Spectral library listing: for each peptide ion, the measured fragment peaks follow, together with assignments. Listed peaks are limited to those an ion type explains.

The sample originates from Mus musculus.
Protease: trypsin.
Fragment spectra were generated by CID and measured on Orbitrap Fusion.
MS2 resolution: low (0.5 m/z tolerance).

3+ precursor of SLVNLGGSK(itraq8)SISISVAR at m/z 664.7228
201.17 54 b2+
300.16 52 b3+
432.31 95 y4+
433.26 30 y4+ iso1
510.33 177 b5-NH3+
511.17 30 b5-NH3+ iso1
545.37 97 y5+
546.33 38 y5+ iso1
571.88 228 b9-H2O++
580.88 202 b9++
584.36 51 b6+
598.46 400 y15+++
615.40 96 y6-NH3+ or b10-H2O++
624.38 117 b10++ or b7-NH3+
632.43 829 y6+
671.98 109 b11-H2O++
680.95 154 b11++
704.98 231 y11++
724.44 98 b12++ or y12-H2O++
733.47 999 y12++
745.51 130 y7+
746.50 52 y7+ iso1
790.03 132 y13++
832.55 384 y8+
833.52 207 y8+ iso1
847.06 354 y14++
896.55 154 y15++
P(correct): 99%